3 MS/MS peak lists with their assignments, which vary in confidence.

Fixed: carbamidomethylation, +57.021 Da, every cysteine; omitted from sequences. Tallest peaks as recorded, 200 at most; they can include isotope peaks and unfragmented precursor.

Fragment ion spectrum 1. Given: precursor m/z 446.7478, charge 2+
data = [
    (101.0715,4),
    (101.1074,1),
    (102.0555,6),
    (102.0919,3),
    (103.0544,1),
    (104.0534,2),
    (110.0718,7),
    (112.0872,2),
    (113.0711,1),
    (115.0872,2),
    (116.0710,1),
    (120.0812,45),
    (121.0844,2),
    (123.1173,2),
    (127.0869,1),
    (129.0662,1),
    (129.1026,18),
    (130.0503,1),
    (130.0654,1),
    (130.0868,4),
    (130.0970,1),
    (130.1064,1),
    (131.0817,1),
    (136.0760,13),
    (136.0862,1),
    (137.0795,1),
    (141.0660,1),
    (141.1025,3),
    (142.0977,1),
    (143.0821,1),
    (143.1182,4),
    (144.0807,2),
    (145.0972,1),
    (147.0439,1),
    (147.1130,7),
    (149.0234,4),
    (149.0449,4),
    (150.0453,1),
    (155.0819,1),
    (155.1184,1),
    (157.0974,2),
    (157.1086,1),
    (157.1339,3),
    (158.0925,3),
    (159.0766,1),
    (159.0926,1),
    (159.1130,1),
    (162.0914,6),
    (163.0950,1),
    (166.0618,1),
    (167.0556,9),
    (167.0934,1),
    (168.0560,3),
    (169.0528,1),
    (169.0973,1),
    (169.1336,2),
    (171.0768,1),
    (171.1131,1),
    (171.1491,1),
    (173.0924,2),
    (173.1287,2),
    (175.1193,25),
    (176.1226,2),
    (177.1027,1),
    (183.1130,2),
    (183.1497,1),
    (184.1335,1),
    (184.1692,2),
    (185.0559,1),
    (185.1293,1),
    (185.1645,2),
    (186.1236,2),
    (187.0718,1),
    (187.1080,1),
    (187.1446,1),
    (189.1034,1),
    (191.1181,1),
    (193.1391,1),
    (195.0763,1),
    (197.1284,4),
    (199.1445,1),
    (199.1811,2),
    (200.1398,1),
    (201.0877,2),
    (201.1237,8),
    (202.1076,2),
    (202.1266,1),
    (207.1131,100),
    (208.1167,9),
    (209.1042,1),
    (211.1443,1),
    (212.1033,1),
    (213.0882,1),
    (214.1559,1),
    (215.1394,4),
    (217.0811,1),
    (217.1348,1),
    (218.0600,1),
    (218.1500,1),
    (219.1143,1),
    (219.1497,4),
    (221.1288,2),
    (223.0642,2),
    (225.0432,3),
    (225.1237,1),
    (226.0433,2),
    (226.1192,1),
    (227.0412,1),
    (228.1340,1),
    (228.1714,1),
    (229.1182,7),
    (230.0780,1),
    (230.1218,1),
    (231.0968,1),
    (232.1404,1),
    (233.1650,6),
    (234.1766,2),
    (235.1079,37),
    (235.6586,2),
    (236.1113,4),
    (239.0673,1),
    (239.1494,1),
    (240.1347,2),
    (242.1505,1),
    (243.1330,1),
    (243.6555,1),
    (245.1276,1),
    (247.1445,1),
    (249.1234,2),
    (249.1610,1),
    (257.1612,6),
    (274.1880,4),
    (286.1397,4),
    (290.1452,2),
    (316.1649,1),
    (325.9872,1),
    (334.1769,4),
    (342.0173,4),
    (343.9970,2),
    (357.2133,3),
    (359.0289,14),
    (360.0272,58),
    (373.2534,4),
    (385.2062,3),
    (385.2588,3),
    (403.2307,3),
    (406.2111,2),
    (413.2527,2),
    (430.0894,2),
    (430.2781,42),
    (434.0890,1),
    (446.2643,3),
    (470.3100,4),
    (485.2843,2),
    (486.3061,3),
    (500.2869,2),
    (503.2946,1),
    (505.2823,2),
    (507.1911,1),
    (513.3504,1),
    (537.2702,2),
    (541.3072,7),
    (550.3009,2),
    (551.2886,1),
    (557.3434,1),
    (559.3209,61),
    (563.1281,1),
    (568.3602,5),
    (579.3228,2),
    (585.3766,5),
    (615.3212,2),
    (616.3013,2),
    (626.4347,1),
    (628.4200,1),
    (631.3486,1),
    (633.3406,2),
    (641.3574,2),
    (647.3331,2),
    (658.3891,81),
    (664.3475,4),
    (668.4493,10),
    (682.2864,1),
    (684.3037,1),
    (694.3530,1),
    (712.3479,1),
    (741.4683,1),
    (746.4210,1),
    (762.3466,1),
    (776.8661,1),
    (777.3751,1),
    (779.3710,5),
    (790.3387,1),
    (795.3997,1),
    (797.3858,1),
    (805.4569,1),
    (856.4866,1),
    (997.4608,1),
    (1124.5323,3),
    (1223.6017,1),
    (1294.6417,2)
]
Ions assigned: none
What it could be: no confident match

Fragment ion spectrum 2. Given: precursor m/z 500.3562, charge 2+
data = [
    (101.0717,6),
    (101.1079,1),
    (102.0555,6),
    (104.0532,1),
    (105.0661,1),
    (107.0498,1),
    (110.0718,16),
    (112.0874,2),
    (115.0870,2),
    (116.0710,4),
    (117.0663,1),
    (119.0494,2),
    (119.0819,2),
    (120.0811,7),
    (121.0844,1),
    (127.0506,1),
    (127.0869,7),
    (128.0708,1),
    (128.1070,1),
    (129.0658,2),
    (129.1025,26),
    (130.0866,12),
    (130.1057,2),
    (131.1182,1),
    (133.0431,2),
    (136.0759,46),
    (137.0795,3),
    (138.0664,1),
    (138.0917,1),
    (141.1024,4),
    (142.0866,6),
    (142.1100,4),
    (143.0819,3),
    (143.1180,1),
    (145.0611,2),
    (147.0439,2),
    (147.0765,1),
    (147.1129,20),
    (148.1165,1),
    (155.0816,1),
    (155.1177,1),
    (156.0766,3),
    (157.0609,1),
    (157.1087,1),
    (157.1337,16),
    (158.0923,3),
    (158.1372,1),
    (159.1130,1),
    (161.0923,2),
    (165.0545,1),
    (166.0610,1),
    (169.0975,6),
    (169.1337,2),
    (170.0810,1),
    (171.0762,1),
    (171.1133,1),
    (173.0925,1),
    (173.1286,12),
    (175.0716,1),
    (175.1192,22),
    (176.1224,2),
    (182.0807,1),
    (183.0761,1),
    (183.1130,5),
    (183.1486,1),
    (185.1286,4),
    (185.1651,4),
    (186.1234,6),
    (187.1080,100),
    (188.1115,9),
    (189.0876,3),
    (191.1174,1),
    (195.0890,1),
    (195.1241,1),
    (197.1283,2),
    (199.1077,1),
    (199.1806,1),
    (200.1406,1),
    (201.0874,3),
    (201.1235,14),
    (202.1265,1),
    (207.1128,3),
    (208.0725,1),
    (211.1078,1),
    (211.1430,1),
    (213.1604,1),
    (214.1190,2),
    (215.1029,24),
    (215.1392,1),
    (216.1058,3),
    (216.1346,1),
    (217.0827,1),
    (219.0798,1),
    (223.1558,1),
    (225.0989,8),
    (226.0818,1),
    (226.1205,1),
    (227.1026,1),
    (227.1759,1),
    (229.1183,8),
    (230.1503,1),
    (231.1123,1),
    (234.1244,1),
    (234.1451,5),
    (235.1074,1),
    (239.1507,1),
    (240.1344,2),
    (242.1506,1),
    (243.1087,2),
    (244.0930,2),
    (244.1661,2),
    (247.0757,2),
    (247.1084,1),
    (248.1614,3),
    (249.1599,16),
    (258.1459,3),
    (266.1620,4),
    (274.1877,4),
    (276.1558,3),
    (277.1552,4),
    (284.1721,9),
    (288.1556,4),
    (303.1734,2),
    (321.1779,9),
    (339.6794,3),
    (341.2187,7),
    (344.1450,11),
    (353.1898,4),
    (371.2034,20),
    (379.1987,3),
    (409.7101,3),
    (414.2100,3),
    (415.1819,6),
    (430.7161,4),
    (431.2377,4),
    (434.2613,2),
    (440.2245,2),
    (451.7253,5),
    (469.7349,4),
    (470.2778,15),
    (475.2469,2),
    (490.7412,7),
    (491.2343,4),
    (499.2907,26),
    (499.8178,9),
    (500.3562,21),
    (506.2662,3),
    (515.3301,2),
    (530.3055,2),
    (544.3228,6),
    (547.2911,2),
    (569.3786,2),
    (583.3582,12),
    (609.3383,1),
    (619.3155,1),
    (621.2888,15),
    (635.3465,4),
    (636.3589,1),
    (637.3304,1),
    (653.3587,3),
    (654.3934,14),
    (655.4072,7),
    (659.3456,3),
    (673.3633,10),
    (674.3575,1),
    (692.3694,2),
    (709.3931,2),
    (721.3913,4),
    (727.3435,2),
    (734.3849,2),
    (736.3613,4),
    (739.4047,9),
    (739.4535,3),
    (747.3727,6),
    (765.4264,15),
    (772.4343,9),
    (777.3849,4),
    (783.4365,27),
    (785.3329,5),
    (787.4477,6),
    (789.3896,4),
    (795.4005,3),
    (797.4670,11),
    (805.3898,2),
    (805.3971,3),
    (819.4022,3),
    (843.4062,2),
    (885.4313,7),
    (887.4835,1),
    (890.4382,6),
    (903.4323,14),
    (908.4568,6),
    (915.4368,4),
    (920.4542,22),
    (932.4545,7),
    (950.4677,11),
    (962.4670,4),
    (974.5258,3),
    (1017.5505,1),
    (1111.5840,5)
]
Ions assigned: none
What it could be: not identified

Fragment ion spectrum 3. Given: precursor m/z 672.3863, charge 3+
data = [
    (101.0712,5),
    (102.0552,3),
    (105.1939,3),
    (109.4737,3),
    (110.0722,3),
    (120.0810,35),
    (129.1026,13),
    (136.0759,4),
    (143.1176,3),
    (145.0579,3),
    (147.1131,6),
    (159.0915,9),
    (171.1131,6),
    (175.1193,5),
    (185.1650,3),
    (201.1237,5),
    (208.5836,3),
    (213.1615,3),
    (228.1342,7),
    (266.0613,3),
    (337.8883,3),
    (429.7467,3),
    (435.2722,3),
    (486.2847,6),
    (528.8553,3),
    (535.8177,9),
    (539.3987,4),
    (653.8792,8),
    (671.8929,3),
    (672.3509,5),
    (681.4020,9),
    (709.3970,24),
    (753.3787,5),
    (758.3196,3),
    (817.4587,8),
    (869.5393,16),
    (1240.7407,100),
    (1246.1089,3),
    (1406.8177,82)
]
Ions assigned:
- y1 +K, 147.11
- y9, 869.54
- y9^2, 435.27
- y13^2, 653.88
- b6, 709.40
- y1-18, 129.10
- a1, 102.06
- a6, 681.40
- immonium W, 159.09
What it could be: {"ENRIPVPPGWPAALLTGVK": 0.60}

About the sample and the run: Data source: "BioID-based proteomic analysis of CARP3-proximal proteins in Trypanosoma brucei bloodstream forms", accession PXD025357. The specimen is from Trypanosoma brucei. Protein digestion was performed with trypsin. Data were collected on Q Exactive. The software merged each recognised isotope cluster into one peak at charge 1.